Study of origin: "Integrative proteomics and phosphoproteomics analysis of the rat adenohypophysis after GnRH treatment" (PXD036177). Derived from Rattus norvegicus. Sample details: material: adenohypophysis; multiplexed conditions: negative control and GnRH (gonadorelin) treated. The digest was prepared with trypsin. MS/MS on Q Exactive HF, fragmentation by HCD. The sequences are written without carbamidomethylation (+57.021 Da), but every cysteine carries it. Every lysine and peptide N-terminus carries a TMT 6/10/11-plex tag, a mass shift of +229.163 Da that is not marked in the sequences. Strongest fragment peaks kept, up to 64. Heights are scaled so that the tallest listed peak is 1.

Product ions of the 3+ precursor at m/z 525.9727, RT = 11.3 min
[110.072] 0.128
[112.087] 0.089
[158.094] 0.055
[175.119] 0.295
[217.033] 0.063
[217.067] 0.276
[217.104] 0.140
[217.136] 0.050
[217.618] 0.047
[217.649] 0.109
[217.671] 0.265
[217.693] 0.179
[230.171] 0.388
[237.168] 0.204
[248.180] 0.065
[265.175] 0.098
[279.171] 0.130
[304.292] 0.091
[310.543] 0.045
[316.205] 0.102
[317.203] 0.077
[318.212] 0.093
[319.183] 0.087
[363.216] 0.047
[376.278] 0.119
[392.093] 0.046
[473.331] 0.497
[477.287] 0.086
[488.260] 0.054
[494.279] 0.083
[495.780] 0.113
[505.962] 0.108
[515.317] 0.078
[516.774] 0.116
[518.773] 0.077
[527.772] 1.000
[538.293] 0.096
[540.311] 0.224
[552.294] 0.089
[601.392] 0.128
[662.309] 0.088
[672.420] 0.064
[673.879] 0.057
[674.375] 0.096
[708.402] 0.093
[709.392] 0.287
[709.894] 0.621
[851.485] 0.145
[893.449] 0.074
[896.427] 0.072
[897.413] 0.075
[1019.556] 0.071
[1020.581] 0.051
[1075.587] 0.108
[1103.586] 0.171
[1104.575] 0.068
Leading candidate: none found
Observed mass: 1574.896 Da